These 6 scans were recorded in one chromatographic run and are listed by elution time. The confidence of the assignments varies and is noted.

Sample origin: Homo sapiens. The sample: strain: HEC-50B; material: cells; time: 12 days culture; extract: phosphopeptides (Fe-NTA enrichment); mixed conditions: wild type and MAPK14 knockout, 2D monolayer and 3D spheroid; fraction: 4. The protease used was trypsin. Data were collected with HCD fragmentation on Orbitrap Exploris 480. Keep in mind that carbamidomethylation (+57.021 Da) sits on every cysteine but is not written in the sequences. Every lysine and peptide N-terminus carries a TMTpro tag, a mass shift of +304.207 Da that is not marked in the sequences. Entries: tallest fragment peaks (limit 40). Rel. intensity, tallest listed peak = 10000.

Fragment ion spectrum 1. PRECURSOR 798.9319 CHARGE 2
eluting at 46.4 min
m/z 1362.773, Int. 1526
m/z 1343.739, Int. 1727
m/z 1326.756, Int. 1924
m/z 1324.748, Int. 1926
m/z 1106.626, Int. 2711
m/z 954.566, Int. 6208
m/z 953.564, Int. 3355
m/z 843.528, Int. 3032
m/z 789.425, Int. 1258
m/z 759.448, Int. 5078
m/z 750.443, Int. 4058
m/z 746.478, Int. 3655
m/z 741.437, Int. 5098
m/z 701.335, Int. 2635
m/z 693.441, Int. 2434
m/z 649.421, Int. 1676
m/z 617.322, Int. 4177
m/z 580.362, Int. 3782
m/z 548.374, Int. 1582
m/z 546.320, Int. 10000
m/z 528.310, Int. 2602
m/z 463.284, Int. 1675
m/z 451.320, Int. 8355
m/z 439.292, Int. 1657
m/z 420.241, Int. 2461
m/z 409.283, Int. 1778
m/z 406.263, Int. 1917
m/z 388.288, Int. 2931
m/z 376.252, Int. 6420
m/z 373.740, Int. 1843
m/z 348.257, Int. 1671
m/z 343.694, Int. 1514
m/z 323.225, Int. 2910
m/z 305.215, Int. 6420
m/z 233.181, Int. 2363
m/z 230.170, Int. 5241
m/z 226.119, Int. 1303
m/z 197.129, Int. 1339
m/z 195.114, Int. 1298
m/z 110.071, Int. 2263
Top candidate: AST[Phospho]PYIEK
Reliability: very high
Runners-up: none
Share of listed intensity explained: 37% | Bond coverage: 6 of 7 | Protein: FAST kinase domain-containing protein 4 (TBRG4, Q969Z0) | Organism: Homo sapiens | Observed mass: 1595.849 Da | Order not shown by the fragments: P4-Y5
Peak assignments:
m/z 1362.773, Int. 1526 ?
m/z 1343.739, Int. 1727 ?
m/z 1326.756, Int. 1924 ?
m/z 1324.748, Int. 1926 ?
m/z 1106.626, Int. 2711 ?
m/z 954.566, Int. 6208 ?
m/z 953.564, Int. 3355 y5
m/z 843.528, Int. 3032 ?
m/z 789.425, Int. 1258 ?
m/z 759.448, Int. 5078 ?
m/z 750.443, Int. 4058 ?
m/z 746.478, Int. 3655 ?
m/z 741.437, Int. 5098 ?
m/z 701.335, Int. 2635 ?
m/z 693.441, Int. 2434 y3
m/z 649.421, Int. 1676 ?
m/z 617.322, Int. 4177 ?
m/z 580.362, Int. 3782 y2
m/z 548.374, Int. 1582 ?
m/z 546.320, Int. 10000 b3-98
m/z 528.310, Int. 2602 ?
m/z 463.284, Int. 1675 b2
m/z 451.320, Int. 8355 y1
m/z 439.292, Int. 1657 ?
m/z 420.241, Int. 2461 y4-17^2+
m/z 409.283, Int. 1778 ?
m/z 406.263, Int. 1917 ?
m/z 388.288, Int. 2931 ?
m/z 376.252, Int. 6420 b1
m/z 373.740, Int. 1843 ?
m/z 348.257, Int. 1671 a1
m/z 343.694, Int. 1514 ?
m/z 323.225, Int. 2910 ?
m/z 305.215, Int. 6420 whole tag
m/z 233.181, Int. 2363 ?
m/z 230.170, Int. 5241 ?
m/z 226.119, Int. 1303 ?
m/z 197.129, Int. 1339 ?
m/z 195.114, Int. 1298 ?
m/z 110.071, Int. 2263 ?

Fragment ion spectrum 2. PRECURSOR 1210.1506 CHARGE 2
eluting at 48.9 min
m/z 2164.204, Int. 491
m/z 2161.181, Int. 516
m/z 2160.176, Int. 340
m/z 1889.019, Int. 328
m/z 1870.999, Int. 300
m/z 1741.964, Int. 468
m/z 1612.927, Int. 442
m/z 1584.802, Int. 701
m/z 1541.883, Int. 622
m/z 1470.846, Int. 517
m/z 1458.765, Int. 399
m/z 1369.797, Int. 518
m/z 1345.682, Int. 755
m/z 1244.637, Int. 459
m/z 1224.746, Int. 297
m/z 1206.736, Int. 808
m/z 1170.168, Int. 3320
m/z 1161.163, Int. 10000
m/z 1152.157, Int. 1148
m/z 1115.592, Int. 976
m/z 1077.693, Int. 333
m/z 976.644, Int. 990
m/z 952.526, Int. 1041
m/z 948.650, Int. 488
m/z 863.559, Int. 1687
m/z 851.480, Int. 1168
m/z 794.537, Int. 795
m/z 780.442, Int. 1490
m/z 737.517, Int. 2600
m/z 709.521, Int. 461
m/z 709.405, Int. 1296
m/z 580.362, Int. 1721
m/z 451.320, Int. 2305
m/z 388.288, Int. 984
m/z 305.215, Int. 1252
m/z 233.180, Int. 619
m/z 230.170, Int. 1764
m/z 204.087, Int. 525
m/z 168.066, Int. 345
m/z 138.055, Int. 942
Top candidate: KGS[Phospho]ITEYTAAEEK
Reliability: very high
Runners-up: none
Share of listed intensity explained: 74% | Bond coverage: 12 of 12 | Protein: BCL2/adenovirus E1B 19 kDa protein-interacting protein 2 (BNIP2, Q12982) | Organism: Homo sapiens | Observed mass: 2418.287 Da | Order not shown by the fragments: none
Peak assignments:
m/z 2164.204, Int. 491 ?
m/z 2161.181, Int. 516 ?
m/z 2160.176, Int. 340 ?
m/z 1889.019, Int. 328 ?
m/z 1870.999, Int. 300 b12-98
m/z 1741.964, Int. 468 b11-98
m/z 1612.927, Int. 442 b10-98
m/z 1584.802, Int. 701 y12-98
m/z 1541.883, Int. 622 b9-98
m/z 1470.846, Int. 517 b8-98
m/z 1458.765, Int. 399 y10
m/z 1369.797, Int. 518 b7-98
m/z 1345.682, Int. 755 y9
m/z 1244.637, Int. 459 y8
m/z 1224.746, Int. 297 ?
m/z 1206.736, Int. 808 b6-98
m/z 1170.168, Int. 3320 ?
m/z 1161.163, Int. 10000 prec-98^2+
m/z 1152.157, Int. 1148 ?
m/z 1115.592, Int. 976 y7
m/z 1077.693, Int. 333 b5-98
m/z 976.644, Int. 990 b4-98
m/z 952.526, Int. 1041 y6
m/z 948.650, Int. 488 ?
m/z 863.559, Int. 1687 b3-98
m/z 851.480, Int. 1168 y5
m/z 794.537, Int. 795 b2
m/z 780.442, Int. 1490 y4
m/z 737.517, Int. 2600 b1
m/z 709.521, Int. 461 a1
m/z 709.405, Int. 1296 y3
m/z 580.362, Int. 1721 y2
m/z 451.320, Int. 2305 y1
m/z 388.288, Int. 984 ?
m/z 305.215, Int. 1252 whole tag
m/z 233.180, Int. 619 ?
m/z 230.170, Int. 1764 ?
m/z 204.087, Int. 525 ?
m/z 168.066, Int. 345 ?
m/z 138.055, Int. 942 ?

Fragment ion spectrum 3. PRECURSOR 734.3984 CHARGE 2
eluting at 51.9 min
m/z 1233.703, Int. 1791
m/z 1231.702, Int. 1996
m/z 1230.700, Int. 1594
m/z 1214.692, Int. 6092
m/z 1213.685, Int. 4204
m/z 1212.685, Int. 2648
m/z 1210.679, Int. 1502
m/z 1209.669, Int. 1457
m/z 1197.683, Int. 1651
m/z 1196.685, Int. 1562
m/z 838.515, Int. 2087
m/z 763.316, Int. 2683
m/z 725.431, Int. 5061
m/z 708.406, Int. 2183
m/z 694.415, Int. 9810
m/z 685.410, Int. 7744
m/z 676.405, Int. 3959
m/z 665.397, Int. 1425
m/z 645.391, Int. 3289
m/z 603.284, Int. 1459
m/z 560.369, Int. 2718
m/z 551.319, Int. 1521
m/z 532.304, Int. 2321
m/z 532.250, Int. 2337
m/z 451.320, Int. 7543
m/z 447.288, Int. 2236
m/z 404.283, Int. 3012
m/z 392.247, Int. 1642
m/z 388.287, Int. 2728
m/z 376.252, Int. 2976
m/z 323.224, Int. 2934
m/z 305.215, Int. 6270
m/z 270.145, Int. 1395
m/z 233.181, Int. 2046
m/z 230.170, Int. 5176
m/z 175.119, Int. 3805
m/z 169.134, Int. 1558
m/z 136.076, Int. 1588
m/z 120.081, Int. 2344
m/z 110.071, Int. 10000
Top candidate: ASS[Phospho]LPPIVGSR
Reliability: moderate
Runners-up: AS[Phospho]SLPPIVGSR [very low]
The fragments leave the site open.
Protein: Doublecortin domain-containing protein 2 (DCDC2, Q9UHG0) | Organism: Homo sapiens | Observed mass: 1466.782 Da
Peak assignments (first sequence):
m/z 1233.703, Int. 1791 ?
m/z 1231.702, Int. 1996 ?
m/z 1230.700, Int. 1594 ?
m/z 1214.692, Int. 6092 ?
m/z 1213.685, Int. 4204 ?
m/z 1212.685, Int. 2648 ?
m/z 1210.679, Int. 1502 ?
m/z 1209.669, Int. 1457 ?
m/z 1197.683, Int. 1651 ?
m/z 1196.685, Int. 1562 ?
m/z 838.515, Int. 2087 y8
m/z 763.316, Int. 2683 ?
m/z 725.431, Int. 5061 y7
m/z 708.406, Int. 2183 y7-17
m/z 694.415, Int. 9810 ?
m/z 685.410, Int. 7744 prec-98^2+
m/z 676.405, Int. 3959 ?
m/z 665.397, Int. 1425 ?
m/z 645.391, Int. 3289 b4-98
m/z 603.284, Int. 1459 ?
m/z 560.369, Int. 2718 ?
m/z 551.319, Int. 1521 internal PPIVGS
m/z 532.304, Int. 2321 b3-98
m/z 532.250, Int. 2337 ?
m/z 451.320, Int. 7543 ?
m/z 447.288, Int. 2236 ?
m/z 404.283, Int. 3012 ?
m/z 392.247, Int. 1642 ?
m/z 388.287, Int. 2728 ?
m/z 376.252, Int. 2976 b1
m/z 323.224, Int. 2934 ?
m/z 305.215, Int. 6270 whole tag
m/z 270.145, Int. 1395 ?
m/z 233.181, Int. 2046 ?
m/z 230.170, Int. 5176 ?
m/z 175.119, Int. 3805 y1
m/z 169.134, Int. 1558 ?
m/z 136.076, Int. 1588 ?
m/z 120.081, Int. 2344 ?
m/z 110.071, Int. 10000 ?

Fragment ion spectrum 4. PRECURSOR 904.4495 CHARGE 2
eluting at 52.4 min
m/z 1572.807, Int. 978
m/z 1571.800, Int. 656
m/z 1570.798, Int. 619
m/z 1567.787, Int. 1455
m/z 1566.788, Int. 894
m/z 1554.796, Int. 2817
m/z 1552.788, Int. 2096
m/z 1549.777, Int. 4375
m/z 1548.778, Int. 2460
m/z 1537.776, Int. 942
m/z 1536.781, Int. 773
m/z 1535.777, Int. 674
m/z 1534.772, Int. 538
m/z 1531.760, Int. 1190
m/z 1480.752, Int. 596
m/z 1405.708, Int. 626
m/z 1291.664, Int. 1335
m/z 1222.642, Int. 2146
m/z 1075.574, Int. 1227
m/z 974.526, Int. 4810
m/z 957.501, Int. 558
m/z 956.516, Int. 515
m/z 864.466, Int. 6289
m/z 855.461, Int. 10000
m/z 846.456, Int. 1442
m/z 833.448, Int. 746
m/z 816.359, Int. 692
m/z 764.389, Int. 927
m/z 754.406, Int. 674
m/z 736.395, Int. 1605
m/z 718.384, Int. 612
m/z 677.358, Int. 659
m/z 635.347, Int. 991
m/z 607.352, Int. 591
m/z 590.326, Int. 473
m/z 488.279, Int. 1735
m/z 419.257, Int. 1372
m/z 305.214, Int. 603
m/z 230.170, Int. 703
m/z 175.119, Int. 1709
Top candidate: NS[Phospho]FTPLSSSNTIR
Reliability: very high
Runners-up: none
Share of listed intensity explained: 50% | Bond coverage: 8 of 12 | Protein: 6-phosphofructo-2-kinase/fructose-2,6-bisphosphatase 2 (PFKFB2, O60825) | Organism: Homo sapiens | Observed mass: 1806.884 Da | Order not shown by the fragments: P5-L6, S9-I12
Peak assignments:
m/z 1572.807, Int. 978 ?
m/z 1571.800, Int. 656 ?
m/z 1570.798, Int. 619 ?
m/z 1567.787, Int. 1455 ?
m/z 1566.788, Int. 894 ?
m/z 1554.796, Int. 2817 ?
m/z 1552.788, Int. 2096 ?
m/z 1549.777, Int. 4375 ?
m/z 1548.778, Int. 2460 ?
m/z 1537.776, Int. 942 ?
m/z 1536.781, Int. 773 ?
m/z 1535.777, Int. 674 ?
m/z 1534.772, Int. 538 ?
m/z 1531.760, Int. 1190 ?
m/z 1480.752, Int. 596 ?
m/z 1405.708, Int. 626 ?
m/z 1291.664, Int. 1335 y12-98
m/z 1222.642, Int. 2146 y11
m/z 1075.574, Int. 1227 y10
m/z 974.526, Int. 4810 y9
m/z 957.501, Int. 558 y9-17
m/z 956.516, Int. 515 y9-18
m/z 864.466, Int. 6289 ?
m/z 855.461, Int. 10000 prec-98^2+
m/z 846.456, Int. 1442 ?
m/z 833.448, Int. 746 b5-98
m/z 816.359, Int. 692 b4-18
m/z 764.389, Int. 927 y7
m/z 754.406, Int. 674 ?
m/z 736.395, Int. 1605 b4-98
m/z 718.384, Int. 612 ?
m/z 677.358, Int. 659 y6
m/z 635.347, Int. 991 b3-98
m/z 607.352, Int. 591 ?
m/z 590.326, Int. 473 y5
m/z 488.279, Int. 1735 b2-98
m/z 419.257, Int. 1372 b1
m/z 305.214, Int. 603 whole tag
m/z 230.170, Int. 703 ?
m/z 175.119, Int. 1709 y1

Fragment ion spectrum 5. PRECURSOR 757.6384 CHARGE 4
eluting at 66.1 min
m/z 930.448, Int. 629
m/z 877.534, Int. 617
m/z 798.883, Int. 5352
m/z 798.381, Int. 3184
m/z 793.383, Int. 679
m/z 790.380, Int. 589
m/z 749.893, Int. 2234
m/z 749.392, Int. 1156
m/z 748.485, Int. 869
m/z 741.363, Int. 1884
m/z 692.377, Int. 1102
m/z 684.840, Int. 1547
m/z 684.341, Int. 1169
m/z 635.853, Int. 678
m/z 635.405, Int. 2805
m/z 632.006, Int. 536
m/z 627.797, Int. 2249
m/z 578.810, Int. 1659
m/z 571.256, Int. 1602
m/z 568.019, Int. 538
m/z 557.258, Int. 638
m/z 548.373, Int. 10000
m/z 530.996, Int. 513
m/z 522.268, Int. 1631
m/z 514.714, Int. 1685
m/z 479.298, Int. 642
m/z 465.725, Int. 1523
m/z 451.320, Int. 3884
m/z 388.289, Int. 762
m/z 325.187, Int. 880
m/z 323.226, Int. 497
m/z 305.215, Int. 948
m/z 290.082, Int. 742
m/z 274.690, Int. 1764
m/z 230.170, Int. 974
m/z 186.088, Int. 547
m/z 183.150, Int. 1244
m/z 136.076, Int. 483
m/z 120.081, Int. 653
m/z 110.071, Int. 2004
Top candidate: TSS[Phospho]ACHILINNPINACELSPK
Reliability: very low
Runners-up: TS[Phospho]SACHILINNPINACELSPK [very low]; T[Phospho]SSACHILINNPINACELSPK [very low]
The fragments leave the site open.
Protein: Centriolar coiled-coil protein of 110 kDa (CCP110, O43303) | Organism: Homo sapiens | Observed mass: 3026.524 Da
Peak assignments (first sequence):
m/z 930.448, Int. 629 b6-98
m/z 877.534, Int. 617 y5
m/z 798.883, Int. 5352 b11^2+ isotope
m/z 798.381, Int. 3184 b11^2+
m/z 793.383, Int. 679 b5-98
m/z 790.380, Int. 589 ?
m/z 749.893, Int. 2234 ?
m/z 749.392, Int. 1156 b11-98^2+
m/z 748.485, Int. 869 y4
m/z 741.363, Int. 1884 b10^2+
m/z 692.377, Int. 1102 b10-98^2+
m/z 684.840, Int. 1547 b9^2+ isotope
m/z 684.341, Int. 1169 b9^2+
m/z 635.853, Int. 678 ?
m/z 635.405, Int. 2805 y3
m/z 632.006, Int. 536 ?
m/z 627.797, Int. 2249 b8^2+
m/z 578.810, Int. 1659 b8-98^2+
m/z 571.256, Int. 1602 b7^2+
m/z 568.019, Int. 538 ?
m/z 557.258, Int. 638 ?
m/z 548.373, Int. 10000 y2
m/z 530.996, Int. 513 ?
m/z 522.268, Int. 1631 b7-98^2+
m/z 514.714, Int. 1685 b6^2+
m/z 479.298, Int. 642 ?
m/z 465.725, Int. 1523 b6-98^2+
m/z 451.320, Int. 3884 y1
m/z 388.289, Int. 762 ?
m/z 325.187, Int. 880 internal NPI
m/z 323.226, Int. 497 ?
m/z 305.215, Int. 948 whole tag
m/z 290.082, Int. 742 internal CE
m/z 274.690, Int. 1764 y2^2+
m/z 230.170, Int. 974 ?
m/z 186.088, Int. 547 internal NA
m/z 183.150, Int. 1244 ?
m/z 136.076, Int. 483 ?
m/z 120.081, Int. 653 ?
m/z 110.071, Int. 2004 Imm-H

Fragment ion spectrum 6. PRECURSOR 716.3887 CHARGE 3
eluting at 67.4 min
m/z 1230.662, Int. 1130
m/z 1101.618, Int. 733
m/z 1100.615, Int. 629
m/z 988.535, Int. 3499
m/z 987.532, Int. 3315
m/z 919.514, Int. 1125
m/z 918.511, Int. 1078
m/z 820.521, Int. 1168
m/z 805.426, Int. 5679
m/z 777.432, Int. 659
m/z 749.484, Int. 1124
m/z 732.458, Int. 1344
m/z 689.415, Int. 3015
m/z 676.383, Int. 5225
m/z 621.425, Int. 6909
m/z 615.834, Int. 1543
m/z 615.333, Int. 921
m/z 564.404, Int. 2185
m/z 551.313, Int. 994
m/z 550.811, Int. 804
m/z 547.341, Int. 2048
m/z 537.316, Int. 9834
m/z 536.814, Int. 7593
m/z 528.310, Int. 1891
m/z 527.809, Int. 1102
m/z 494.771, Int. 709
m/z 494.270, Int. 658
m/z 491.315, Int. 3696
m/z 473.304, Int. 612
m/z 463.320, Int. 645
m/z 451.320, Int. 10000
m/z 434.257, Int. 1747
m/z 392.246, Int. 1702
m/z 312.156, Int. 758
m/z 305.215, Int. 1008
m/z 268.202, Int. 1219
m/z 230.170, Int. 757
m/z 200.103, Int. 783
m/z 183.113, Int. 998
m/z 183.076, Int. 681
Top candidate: ELEELS[Phospho]LEAQGIK
Reliability: very high
Runners-up: none
Share of listed intensity explained: 56% | Bond coverage: 10 of 12 | Protein: Eukaryotic translation initiation factor 5B (EIF5B, O60841) | Organism: Homo sapiens | Observed mass: 2146.144 Da | Order not shown by the fragments: S6-E8
Peak assignments:
m/z 1230.662, Int. 1130 ?
m/z 1101.618, Int. 733 b7-98 isotope
m/z 1100.615, Int. 629 b7-98
m/z 988.535, Int. 3499 b6-98 isotope
m/z 987.532, Int. 3315 b6-98
m/z 919.514, Int. 1125 b5 isotope
m/z 918.511, Int. 1078 b5
m/z 820.521, Int. 1168 y5
m/z 805.426, Int. 5679 b4
m/z 777.432, Int. 659 a4
m/z 749.484, Int. 1124 y4
m/z 732.458, Int. 1344 y4-17
m/z 689.415, Int. 3015 ?
m/z 676.383, Int. 5225 b3
m/z 621.425, Int. 6909 y3
m/z 615.834, Int. 1543 ?
m/z 615.333, Int. 921 y8^2+
m/z 564.404, Int. 2185 y2
m/z 551.313, Int. 994 ?
m/z 550.811, Int. 804 ?
m/z 547.341, Int. 2048 b2
m/z 537.316, Int. 9834 ?
m/z 536.814, Int. 7593 ?
m/z 528.310, Int. 1891 ?
m/z 527.809, Int. 1102 ?
m/z 494.771, Int. 709 ?
m/z 494.270, Int. 658 ?
m/z 491.315, Int. 3696 ?
m/z 473.304, Int. 612 ?
m/z 463.320, Int. 645 ?
m/z 451.320, Int. 10000 y1
m/z 434.257, Int. 1747 b1
m/z 392.246, Int. 1702 ?
m/z 312.156, Int. 758 ?
m/z 305.215, Int. 1008 whole tag
m/z 268.202, Int. 1219 ?
m/z 230.170, Int. 757 ?
m/z 200.103, Int. 783 internal AQ
m/z 183.113, Int. 998 ?
m/z 183.076, Int. 681 ?